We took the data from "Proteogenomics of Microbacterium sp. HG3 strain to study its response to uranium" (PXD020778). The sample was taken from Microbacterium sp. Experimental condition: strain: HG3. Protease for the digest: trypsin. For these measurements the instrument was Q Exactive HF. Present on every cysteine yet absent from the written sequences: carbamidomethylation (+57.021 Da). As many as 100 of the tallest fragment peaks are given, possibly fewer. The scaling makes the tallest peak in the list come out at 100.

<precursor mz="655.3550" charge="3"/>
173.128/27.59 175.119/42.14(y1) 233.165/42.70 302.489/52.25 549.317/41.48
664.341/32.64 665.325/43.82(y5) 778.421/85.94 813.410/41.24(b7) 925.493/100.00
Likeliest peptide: DVQKQDVLLFIDN(+0.98)IFR
Estimated probability: 45%
Alternatives: something else [55%]